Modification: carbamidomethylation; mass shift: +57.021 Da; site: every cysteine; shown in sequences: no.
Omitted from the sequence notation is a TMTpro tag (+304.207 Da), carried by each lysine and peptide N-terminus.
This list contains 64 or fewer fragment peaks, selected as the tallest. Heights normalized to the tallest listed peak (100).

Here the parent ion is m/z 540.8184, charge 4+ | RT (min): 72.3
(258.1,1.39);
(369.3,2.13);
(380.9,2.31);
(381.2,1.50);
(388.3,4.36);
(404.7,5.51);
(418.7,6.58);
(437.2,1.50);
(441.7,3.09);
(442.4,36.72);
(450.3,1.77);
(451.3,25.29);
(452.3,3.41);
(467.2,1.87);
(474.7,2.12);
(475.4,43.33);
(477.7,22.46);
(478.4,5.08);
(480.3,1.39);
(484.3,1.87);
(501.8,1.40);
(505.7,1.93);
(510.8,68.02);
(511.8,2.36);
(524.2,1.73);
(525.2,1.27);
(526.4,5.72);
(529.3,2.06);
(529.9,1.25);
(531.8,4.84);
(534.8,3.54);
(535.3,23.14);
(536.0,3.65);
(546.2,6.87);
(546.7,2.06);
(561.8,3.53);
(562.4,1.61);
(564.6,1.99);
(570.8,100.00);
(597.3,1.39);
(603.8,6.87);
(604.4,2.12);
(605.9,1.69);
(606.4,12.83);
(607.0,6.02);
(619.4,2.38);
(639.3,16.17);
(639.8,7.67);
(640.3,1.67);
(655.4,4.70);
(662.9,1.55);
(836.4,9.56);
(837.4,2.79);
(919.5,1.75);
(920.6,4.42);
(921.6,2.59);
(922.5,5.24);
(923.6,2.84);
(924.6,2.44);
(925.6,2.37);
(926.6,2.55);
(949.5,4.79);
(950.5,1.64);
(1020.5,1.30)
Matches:
  TWDELAADAKK, 99%
Precursor mass error: +1.7 ppm
Matched intensity: 73%
Taxon: Streptomyces formicae
Order not shown by the fragments: T1-E4
Assigned peaks:
y1 451.3
y3^2 477.7
y4^2 535.3
y5^2 570.8
y6^2 606.4
b4 836.4
b5 949.5
b5^2 475.4
b6^2 510.8
b8^2 603.8
b9^2 639.3
y7^3 or y2^2 442.4
y1 isotope 452.3
b4 isotope 837.4
b5 isotope 950.5

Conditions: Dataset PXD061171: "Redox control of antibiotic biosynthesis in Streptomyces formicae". The material is from Streptomyces formicae. Conditions of this sample: material: whole-cell biomass; medium: SFM agar; time: 5 days growth. Digested with trypsin. Fragmentation by CID; spectra measured on Orbitrap Eclipse. Low-resolution MS/MS; allow 0.5 m/z on fragment masses.